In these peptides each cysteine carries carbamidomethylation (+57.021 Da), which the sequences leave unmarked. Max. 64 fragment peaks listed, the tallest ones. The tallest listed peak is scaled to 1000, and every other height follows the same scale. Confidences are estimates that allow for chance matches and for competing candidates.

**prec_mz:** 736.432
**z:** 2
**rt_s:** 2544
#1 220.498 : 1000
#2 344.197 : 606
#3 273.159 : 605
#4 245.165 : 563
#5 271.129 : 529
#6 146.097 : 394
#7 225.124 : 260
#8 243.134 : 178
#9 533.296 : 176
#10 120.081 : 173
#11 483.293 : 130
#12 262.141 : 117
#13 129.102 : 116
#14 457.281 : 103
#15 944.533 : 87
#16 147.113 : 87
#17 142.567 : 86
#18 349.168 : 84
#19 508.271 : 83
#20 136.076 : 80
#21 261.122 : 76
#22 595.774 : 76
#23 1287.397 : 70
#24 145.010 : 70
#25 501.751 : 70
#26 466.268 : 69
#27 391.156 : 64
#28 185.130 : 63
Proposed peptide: [Delta:H(2)C(2)]-VFALAANLIAIDSK (prob. 0.85)
PTMs: an acetaldehyde adduct on the N-terminus
Theoretical neutral mass: 1470.8446 Da
Matched intensity: 44%
Bond coverage: 7 of 13
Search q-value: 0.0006
Order taken from the database: V1-F2, A6-I9, A10-I11, D12-S13
Ion assignments: 344.197 [b3]; 273.159 [b2]; 245.165 [a2]; 533.296 [y5]; 120.081 [imm. F]; 129.102 [y1-H2O]; 457.281 [b4]; 944.533 [y9]; 147.113 [y1]; 349.168 [y3]; 185.130 [internal AL]

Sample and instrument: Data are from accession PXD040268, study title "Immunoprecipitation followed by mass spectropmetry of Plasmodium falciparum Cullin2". The specimen is from Plasmodium falciparum 3D7. Sample details: material: asexual blood-stage parasites (saponin-isolated); extract: anti-HA immunoprecipitate. Proteolysis was carried out with trypsin. Which instrument and fragmentation? Q Exactive HF and HCD.